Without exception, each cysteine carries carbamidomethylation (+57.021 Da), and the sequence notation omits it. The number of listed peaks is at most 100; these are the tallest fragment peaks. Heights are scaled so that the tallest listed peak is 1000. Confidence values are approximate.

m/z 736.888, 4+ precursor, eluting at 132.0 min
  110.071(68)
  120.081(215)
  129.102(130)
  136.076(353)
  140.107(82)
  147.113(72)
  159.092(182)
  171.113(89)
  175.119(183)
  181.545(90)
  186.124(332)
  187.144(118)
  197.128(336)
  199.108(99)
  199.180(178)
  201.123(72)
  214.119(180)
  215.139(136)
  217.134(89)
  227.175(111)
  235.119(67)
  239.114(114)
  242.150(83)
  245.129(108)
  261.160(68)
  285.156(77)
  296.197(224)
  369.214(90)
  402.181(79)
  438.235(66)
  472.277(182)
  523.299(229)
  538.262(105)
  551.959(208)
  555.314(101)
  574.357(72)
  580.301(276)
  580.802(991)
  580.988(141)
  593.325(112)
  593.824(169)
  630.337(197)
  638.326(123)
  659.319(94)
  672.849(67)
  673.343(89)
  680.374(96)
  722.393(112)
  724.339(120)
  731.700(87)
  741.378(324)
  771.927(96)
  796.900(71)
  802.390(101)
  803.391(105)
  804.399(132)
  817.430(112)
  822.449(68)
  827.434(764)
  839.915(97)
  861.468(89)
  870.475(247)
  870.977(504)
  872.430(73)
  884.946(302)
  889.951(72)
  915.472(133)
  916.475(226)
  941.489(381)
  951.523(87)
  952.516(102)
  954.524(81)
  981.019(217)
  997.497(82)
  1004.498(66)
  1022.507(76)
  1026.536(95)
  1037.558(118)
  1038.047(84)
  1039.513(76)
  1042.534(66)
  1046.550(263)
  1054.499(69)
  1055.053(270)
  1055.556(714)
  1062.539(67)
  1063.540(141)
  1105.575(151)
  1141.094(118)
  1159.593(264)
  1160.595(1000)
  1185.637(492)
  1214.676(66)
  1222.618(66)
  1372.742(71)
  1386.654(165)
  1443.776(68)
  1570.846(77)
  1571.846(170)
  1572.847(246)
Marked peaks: Imm-H at 110.07 | Imm-Y at 136.08 | y1 at 175.12 | a2 at 186.12 | b2 at 214.12 | b3 at 285.16 | y4 at 523.30 | y10++ at 593.33 | y5 at 638.33 | y16-H2O++ at 861.47 | y16++ at 870.48 | y16++ isotope at 870.98 | b8 at 872.43 | y8 at 951.52 | b10 at 1042.53 | y10 at 1185.64
Best candidate: NVASVCLQIGYPTVASVPHSIIN(+0.98)GYKR (probable)
Chemical formula: C131H210N36O39S
Share of listed intensity explained: 19%
Backbone bonds with an ion: 10 of 26
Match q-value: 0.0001
Source protein: Large ribosomal subunit protein uL10 (RPLP0, P05388)
Protein positions: 221-247
Organism: Homo sapiens
Measured neutral mass: 2943.523 Da

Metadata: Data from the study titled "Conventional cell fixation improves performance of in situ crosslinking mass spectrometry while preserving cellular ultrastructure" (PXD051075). Organisms in this study: Escherichia coli and Homo sapiens. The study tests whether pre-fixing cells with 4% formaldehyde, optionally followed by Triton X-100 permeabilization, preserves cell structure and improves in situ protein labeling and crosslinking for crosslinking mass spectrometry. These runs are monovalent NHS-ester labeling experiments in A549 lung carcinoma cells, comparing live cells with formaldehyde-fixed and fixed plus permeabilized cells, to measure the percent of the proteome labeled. The sample: strain: A549; material: cells; treatment: no fixation; dose: 1 mM labeling reagent; time: 30 min labeling; medium: Ham's F-12K with 10% FBS. The digestion used trypsin. The instrument was Orbitrap Eclipse, and the fragmentation method was HCD.